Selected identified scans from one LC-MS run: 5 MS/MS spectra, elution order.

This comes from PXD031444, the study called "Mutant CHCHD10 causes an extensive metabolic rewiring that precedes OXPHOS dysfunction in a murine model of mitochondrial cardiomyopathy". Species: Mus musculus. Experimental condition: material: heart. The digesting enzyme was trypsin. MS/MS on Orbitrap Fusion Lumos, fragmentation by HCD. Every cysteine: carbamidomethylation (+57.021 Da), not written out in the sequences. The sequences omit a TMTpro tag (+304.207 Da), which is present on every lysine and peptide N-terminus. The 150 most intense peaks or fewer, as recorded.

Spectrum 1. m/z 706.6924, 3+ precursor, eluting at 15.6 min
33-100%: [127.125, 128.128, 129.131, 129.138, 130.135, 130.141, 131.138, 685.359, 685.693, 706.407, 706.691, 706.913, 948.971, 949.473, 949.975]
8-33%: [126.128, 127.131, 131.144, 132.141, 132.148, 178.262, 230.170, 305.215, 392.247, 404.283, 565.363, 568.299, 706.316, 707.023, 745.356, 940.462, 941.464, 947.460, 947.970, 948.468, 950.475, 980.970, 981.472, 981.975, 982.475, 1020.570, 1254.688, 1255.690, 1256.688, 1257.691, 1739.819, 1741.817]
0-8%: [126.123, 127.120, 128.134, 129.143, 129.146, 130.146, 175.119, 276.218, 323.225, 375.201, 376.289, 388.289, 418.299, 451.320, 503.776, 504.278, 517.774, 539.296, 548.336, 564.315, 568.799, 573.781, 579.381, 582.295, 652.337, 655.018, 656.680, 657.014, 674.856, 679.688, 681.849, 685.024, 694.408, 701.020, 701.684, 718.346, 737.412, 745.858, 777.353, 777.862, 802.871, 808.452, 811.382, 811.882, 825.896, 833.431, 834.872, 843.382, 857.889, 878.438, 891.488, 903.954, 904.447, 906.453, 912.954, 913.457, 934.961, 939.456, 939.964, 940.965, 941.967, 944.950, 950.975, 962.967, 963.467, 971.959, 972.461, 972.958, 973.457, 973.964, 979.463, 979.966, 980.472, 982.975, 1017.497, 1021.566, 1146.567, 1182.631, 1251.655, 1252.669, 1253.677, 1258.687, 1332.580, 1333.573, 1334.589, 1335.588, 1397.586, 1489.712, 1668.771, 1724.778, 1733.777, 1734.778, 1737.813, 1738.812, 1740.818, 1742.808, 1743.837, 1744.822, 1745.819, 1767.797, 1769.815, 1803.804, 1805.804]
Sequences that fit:
  VCQGEREM(ox)AGDNK (fairly high)
Chemical formula: C73[13C]14H146N22[15N]4O30S2
Order taken from the database: Q3-E5, G10-D11
Peak labels: 126.123 [reporter]; 126.128 [reporter]; 127.120 [reporter]; 127.125 [reporter]; 127.131 [reporter]; 128.128 [reporter]; 128.134 [reporter]; 129.131 [reporter]; 129.138 [reporter]; 129.143 [reporter]; 129.146 [reporter]; 130.135 [reporter]; 130.141 [reporter]; 130.146 [reporter]; 131.138 [reporter]; 131.144 [reporter]; 132.141 [reporter]; 132.148 [reporter]; 305.215 [tag ion]; 376.289 [a1]; 404.283 [b1]; 451.320 [y1]; 517.774 [b6++]; 548.336 [y2-NH3]; 564.315 [b2]; 565.363 [y2]; 573.781 [b7-NH3++]; 582.295 [b7++]; 685.359 [prec-CH4SO+++]; 685.693 [prec-CH4SO+++ isotope]; 701.020 [prec-NH3+++]; 706.691 [prec+++]; 707.023 [prec+++ isotope]; 737.412 [y4]; 777.353 [b11++]; 777.862 [b11++ isotope]; 808.452 [y5]; 825.896 [y12-CH4SO++]; 857.889 [y12++]; 878.438 [b5]; 891.488 [y6-CH4SO]; 1146.567 [b7-NH3]; 1489.712 [b11-CH4SO]

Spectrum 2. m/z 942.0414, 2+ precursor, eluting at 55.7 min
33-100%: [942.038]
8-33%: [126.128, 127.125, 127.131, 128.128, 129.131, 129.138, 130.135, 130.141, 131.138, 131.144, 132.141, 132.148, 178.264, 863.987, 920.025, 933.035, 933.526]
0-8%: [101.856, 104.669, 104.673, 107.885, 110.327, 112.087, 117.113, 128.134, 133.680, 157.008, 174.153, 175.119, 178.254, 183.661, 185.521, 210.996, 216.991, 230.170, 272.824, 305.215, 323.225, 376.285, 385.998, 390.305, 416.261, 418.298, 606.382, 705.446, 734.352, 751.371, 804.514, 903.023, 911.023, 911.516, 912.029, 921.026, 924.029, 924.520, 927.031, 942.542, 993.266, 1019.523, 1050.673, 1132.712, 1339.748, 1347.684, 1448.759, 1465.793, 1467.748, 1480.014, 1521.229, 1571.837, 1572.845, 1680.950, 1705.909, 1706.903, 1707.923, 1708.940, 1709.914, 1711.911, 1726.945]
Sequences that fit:
  LTSVVTARPFGTSSR (fairly high)
Chemical formula: C76[13C]7H140N22[15N]2O25
Order taken from the database: T2-S3, T6-R8, P9-S14
Peak labels: 112.087 [Imm-R-NH3]; 126.128 [reporter]; 127.125 [reporter]; 127.131 [reporter]; 128.128 [reporter]; 128.134 [reporter]; 129.131 [reporter]; 129.138 [reporter]; 130.135 [reporter]; 130.141 [reporter]; 131.138 [reporter]; 131.144 [reporter]; 132.141 [reporter]; 132.148 [reporter]; 175.119 [y1]; 305.215 [tag ion]; 390.305 [a1]; 418.298 [b1]; 606.382 [b3]; 705.446 [b4]; 734.352 [y7-NH3]; 751.371 [y7]; 804.514 [b5]; 933.035 [prec-H2O++]; 933.526 [prec-NH3++]; 942.038 [prec++]; 942.542 [prec++ isotope]; 1132.712 [b8]; 1347.684 [y13-NH3]; 1448.759 [y14-NH3]; 1465.793 [y14]

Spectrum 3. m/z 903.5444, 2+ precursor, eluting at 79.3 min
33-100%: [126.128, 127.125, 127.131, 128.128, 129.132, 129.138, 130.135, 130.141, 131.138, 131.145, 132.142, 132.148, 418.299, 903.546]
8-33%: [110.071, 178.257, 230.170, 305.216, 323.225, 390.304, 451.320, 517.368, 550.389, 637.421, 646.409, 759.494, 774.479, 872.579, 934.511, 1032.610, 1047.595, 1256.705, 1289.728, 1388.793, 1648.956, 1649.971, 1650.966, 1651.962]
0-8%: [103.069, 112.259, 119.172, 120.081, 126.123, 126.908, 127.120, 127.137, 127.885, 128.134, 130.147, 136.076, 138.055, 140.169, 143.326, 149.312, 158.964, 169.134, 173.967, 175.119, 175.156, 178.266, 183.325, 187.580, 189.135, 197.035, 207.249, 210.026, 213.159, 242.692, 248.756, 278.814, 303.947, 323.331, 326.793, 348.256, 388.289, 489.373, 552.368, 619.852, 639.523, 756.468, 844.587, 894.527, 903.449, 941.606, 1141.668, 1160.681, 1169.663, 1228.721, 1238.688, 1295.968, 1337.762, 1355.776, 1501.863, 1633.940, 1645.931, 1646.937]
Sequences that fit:
  LVELLCHSVK (high)
Chemical formula: C69[13C]14H142N16[15N]4O21S
Order taken from the database: none
Peak labels: 110.071 [Imm-H]; 126.123 [reporter]; 126.128 [reporter]; 127.120 [reporter]; 127.125 [reporter]; 127.131 [reporter]; 127.137 [reporter]; 128.128 [reporter]; 128.134 [reporter]; 129.132 [reporter]; 129.138 [reporter]; 130.135 [reporter]; 130.141 [reporter]; 130.147 [reporter]; 131.138 [reporter]; 131.145 [reporter]; 132.142 [reporter]; 132.148 [reporter]; 305.216 [tag ion]; 390.304 [a1]; 418.299 [b1]; 451.320 [y1]; 489.373 [a2]; 517.368 [b2]; 550.389 [y2]; 619.852 [b8-H2O++]; 637.421 [y3]; 646.409 [b3]; 756.468 [y4-H2O]; 759.494 [b4]; 774.479 [y4]; 844.587 [a5]; 872.579 [b5]; 903.546 [prec++]; 934.511 [y5]; 1032.610 [b6]; 1047.595 [y6]; 1141.668 [a7]; 1160.681 [y7]; 1169.663 [b7]; 1238.688 [b8-H2O]; 1256.705 [b8]; 1289.728 [y8]; 1337.762 [b9-H2O]; 1355.776 [b9]; 1388.793 [y9]

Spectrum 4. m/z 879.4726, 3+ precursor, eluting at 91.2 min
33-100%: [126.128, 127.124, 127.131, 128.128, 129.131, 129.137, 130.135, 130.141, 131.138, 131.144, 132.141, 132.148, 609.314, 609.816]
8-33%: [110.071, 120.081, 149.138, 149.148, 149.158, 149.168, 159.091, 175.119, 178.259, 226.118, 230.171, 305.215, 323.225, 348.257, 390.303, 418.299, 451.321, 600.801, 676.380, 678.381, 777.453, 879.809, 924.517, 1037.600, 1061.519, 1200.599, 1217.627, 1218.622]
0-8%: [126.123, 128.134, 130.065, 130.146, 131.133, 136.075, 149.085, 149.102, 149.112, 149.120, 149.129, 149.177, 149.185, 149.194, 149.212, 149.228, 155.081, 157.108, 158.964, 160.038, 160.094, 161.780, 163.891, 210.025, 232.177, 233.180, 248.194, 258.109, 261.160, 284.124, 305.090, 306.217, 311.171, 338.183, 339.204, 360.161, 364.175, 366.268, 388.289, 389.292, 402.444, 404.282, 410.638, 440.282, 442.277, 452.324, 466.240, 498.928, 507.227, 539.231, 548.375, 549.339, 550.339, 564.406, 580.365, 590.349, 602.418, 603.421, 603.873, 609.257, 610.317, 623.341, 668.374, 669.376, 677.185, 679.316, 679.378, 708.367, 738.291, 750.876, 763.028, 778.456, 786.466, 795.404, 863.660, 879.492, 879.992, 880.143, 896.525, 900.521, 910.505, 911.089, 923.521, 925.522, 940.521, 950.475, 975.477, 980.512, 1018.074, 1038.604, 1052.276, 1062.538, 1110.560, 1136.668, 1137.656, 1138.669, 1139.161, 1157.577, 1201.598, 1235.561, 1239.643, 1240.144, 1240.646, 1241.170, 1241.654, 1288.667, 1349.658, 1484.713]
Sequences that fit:
  IMEVFLVPADPQCRPIQYR (high)
Chemical formula: C113[13C]7H191N29[15N]2O31S2
Order taken from the database: P8-D10, P11-R14, P15-I16
Peak labels: 120.081 [Imm-F]; 126.123 [reporter]; 126.128 [reporter]; 127.124 [reporter]; 127.131 [reporter]; 128.128 [reporter]; 128.134 [reporter]; 129.131 [reporter]; 129.137 [reporter]; 130.135 [reporter]; 130.141 [reporter]; 130.146 [reporter]; 131.133 [reporter]; 131.138 [reporter]; 131.144 [reporter]; 132.141 [reporter]; 132.148 [reporter]; 136.075 [Imm-Y]; 157.108 [y1-H2O]; 175.119 [y1]; 226.118 [int(PQ)]; 261.160 [int(FL)]; 284.124 [int(PAD)]; 305.215 [tag ion]; 306.217 [tag ion isotope]; 338.183 [y2]; 339.204 [int(PIQ)]; 360.161 [int(MEV)]; 390.303 [a1]; 418.299 [b1]; 466.240 [y3]; 507.227 [int(MEVF)]; 549.339 [b2]; 600.801 [y9-NH3++]; 609.314 [y9++]; 609.816 [y9++ isotope]; 610.317 [y9++ 2nd isotope]; 676.380 [y5]; 678.381 [b3]; 750.876 [y12++]; 777.453 [b4]; 778.456 [b4 isotope]; 896.525 [a5]; 924.517 [b5]; 925.522 [b5 isotope]; 975.477 [y7-NH3]; 1037.600 [b6]; 1038.604 [b6 isotope]; 1136.668 [b7]; 1200.599 [y9-NH3]; 1201.598 [y9-NH3 isotope]; 1217.627 [y9]; 1218.622 [y9 isotope]

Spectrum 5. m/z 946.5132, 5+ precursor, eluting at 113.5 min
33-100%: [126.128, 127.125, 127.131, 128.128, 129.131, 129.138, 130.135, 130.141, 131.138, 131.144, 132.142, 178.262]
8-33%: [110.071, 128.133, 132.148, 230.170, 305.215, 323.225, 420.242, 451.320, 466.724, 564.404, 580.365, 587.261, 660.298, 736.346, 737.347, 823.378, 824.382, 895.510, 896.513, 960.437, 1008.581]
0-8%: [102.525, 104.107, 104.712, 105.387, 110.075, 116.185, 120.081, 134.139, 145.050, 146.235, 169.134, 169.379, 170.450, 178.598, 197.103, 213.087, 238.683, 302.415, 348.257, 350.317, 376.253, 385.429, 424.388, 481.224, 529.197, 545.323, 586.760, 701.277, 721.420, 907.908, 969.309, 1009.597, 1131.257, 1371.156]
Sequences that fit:
  DGSGDSHPDFPEDADIDLKDVDKILLISEDLK (fairly high)
Chemical formula: C184[13C]28H339N41[15N]8O70
Order taken from the database: G2-D5, P8-D9, P11-L26, S28-D30
Peak labels: 110.071 [Imm-H]; 120.081 [Imm-F]; 126.128 [reporter]; 127.125 [reporter]; 127.131 [reporter]; 128.128 [reporter]; 128.133 [reporter]; 129.131 [reporter]; 129.138 [reporter]; 130.135 [reporter]; 130.141 [reporter]; 131.138 [reporter]; 131.144 [reporter]; 132.142 [reporter]; 132.148 [reporter]; 134.139 [reporter]; 305.215 [tag ion]; 420.242 [b1]; 451.320 [y1]; 564.404 [y2]; 586.760 [b9++]; 587.261 [b9++ isotope]; 660.298 [b10++]; 701.277 [int(PDFPED)]; 736.346 [b5]; 737.347 [b5 isotope]; 823.378 [b6]; 824.382 [b6 isotope]; 895.510 [y5]; 896.513 [y5 isotope]; 960.437 [b7]; 1008.581 [y6]